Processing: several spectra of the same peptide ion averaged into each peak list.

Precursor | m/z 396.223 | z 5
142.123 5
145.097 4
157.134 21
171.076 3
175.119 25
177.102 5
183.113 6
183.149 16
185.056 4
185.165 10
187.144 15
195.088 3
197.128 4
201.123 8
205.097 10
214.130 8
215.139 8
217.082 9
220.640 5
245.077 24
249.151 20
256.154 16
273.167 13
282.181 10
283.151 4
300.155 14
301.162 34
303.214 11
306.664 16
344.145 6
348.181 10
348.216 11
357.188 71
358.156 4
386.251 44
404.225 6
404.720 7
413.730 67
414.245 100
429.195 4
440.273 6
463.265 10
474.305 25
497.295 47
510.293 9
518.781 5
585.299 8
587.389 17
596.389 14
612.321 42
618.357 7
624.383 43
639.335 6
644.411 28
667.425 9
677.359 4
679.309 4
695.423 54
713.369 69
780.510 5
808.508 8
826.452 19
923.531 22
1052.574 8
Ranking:
* RGSLPIALDEVITDGHKR, 0.99
Theoretical neutral mass: 1976.0803 Da; Protein's organism: Escherichia coli
Ions assigned: b4 414.25; y6^2 357.19; y6 713.37; y7^2 413.73; b7 695.42; y4 497.30; a4 386.25; b6 624.38; y5 612.32; b3 301.16; y1 175.12; DE internal 245.08; b9 923.53; y4^2 249.15; y7 826.45; b5^2 256.15; y5^2 306.66; IT-28 internal 187.14; a6 596.39; ALD internal 300.16; a3 273.17; y2 303.21; b7^2 348.22; y6-18^2 348.18; y8^2 463.27; PIA internal 282.18; a7 667.43; TD internal 217.08; PIALD internal 510.29; SL internal 201.12; b8 808.51; IT internal 215.14; y10^2 585.30; b2 214.13; b10 1052.57; DEV internal 344.15; y3 440.27; PIALDE internal 639.34; SL-18 internal 183.11; y3^2 220.64; y9-18^2 518.78; a8 780.51; LDE internal 358.16; y12^2 677.36; IT-18 internal 197.13; ALDE internal 429.20; b3-18 283.15; GH internal 195.09

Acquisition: The analysed material came from Escherichia coli. Method used for fragmentation: HCD.